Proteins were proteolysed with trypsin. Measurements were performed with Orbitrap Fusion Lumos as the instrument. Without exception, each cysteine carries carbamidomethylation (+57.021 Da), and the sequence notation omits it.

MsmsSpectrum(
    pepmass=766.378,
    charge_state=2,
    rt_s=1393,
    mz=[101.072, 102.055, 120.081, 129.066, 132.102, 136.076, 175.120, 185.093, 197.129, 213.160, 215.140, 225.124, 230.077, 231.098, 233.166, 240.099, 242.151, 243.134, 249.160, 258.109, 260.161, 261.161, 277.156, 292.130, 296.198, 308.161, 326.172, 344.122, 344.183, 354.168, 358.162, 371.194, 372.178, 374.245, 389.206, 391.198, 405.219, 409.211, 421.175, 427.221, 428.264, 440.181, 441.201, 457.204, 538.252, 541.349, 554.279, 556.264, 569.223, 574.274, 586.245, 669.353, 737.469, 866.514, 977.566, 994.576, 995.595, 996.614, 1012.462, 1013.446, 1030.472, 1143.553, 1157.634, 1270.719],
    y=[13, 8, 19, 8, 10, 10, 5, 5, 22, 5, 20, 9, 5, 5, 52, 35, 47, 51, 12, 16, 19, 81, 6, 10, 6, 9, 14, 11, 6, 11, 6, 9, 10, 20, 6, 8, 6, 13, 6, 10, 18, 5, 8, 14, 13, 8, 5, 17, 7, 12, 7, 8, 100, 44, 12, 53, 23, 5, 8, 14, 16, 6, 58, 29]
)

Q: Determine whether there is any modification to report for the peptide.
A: No modification to report.

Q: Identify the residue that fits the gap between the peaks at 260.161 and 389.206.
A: With a residue mass of 129.043, glutamate (E) matches the gap of 129.045.

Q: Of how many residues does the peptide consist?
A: Its length is 13 residues.

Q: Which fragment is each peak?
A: 132.102 [y1] | 260.161 [y2] | 389.206 [y3] | 243.134 [b2] | 344.183 [b3] | 574.274 [b5] | 1030.472 [b9] | 1143.553 [b10] | 242.151 [y2-H2O] | 371.194 [y3-H2O] | 372.178 [y3-NH3] | 225.124 [b2-H2O] | 326.172 [b3-H2O] | 427.221 [b4-H2O] | 556.264 [b5-H2O] | 669.353 [b6-H2O] | 1012.462 [b9-H2O] | 1013.446 [b9-NH3] | 102.055 [a1] | 215.140 [a2] | 344.122 [int(DNN)] | 358.162 [int(EID)] | 457.204 [int(IDNN)] | 101.072 [imm(Q)]

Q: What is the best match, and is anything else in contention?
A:
1. ELTTEIDNNIEQI, probability 99%